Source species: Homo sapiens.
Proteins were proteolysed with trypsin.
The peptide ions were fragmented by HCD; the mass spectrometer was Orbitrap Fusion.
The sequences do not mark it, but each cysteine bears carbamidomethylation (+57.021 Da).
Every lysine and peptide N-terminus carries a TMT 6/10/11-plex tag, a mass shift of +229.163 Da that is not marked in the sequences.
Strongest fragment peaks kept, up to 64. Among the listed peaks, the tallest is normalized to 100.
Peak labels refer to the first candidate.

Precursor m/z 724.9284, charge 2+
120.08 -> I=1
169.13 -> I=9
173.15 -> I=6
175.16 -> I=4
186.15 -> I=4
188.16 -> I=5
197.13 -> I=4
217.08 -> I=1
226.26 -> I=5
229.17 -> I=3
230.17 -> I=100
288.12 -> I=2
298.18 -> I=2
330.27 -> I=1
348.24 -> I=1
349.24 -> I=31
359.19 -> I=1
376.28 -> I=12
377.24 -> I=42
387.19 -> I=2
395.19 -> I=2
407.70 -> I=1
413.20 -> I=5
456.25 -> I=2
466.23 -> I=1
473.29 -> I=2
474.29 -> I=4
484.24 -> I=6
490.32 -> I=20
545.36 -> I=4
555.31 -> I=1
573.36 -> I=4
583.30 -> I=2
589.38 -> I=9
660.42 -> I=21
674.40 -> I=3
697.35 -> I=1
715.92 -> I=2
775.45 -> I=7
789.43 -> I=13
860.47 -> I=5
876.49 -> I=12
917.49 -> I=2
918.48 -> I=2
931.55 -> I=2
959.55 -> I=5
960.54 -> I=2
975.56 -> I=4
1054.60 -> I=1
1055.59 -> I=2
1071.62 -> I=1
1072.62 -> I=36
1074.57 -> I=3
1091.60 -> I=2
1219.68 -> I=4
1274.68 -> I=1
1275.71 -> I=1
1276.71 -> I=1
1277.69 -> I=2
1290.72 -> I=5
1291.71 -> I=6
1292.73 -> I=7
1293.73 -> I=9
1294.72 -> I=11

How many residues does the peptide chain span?
It contains 9 residues.

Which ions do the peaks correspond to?
m/z 376.28: y1
m/z 490.32: y2
m/z 589.38: y3
m/z 660.42: y4
m/z 775.45: y5
m/z 876.49: y6
m/z 975.56: y7
m/z 1072.62: y8
m/z 377.24: b1
m/z 474.29: b2
m/z 573.36: b3
m/z 674.40: b4
m/z 789.43: b5
m/z 860.47: b6
m/z 473.29: y2-NH3
m/z 1054.60: y8-H2O
m/z 349.24: a1
m/z 545.36: a3
m/z 715.92: prec-H2O^2+
m/z 169.13: internal PV-CO
m/z 197.13: internal PV
m/z 217.08: internal TD
m/z 288.12: internal TDA
m/z 298.18: internal PVT
m/z 387.19: internal VTDA
m/z 413.20: internal PVTD
m/z 484.24: internal PVTDA
m/z 583.30: internal PVTDAV
m/z 120.08: F immonium
m/z 230.17: intact tag

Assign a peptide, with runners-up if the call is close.
FPVTDAVNK
Estimated probability: 99%
Next best: none

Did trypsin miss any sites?
None.